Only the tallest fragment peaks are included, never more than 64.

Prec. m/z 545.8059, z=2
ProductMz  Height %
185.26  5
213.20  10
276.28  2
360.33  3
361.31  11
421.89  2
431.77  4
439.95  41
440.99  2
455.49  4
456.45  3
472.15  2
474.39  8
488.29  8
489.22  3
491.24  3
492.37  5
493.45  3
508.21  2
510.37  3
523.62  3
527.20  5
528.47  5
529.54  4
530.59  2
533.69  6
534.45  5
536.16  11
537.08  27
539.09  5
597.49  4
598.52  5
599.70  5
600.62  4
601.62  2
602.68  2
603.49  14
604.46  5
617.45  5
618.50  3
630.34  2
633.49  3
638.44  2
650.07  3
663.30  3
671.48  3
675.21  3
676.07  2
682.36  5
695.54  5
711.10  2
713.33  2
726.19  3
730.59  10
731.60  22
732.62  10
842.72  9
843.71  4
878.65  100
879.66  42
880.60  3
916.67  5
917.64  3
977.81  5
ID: IVFQEIWR [0.99]
Modifications: none; Molecular formula: C53H79N13O12; Calculated monoisotopic mass: 1089.5971 Da; Explained intensity: 64%; Bonds covered: 6 of 7; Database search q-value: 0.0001
Fragment annotation:
| m/z | ion |
|---|---|
| 185.26 | a2 |
| 213.20 | b2 |
| 360.33 | b3 |
| 361.31 | y2 |
| 439.95 | y6²⁺ |
| 474.39 | y3 |
| 537.08 | precursor-H2O²⁺ |
| 603.49 | y4 |
| 604.46 | y4+i |
| 617.45 | b5 |
| 730.59 | b6 |
| 731.60 | y5 |
| 732.62 | y5+i |
| 878.65 | y6 |
| 879.66 | y6+i |
| 916.67 | b7 |
| 917.64 | b7+i |

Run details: Sample source (organism): Selaginella moellendorffii. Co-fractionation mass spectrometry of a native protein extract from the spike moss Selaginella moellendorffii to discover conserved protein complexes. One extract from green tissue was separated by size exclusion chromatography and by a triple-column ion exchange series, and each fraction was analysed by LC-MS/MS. The sample: run type: fraction series; material: green tissue; extract: native protein extract, size exclusion chromatography; fraction: SEC fraction 20. Peptides were generated by digestion with trypsin. Instrument = Orbitrap Fusion Lumos. Fragment tolerance: 0.5 m/z.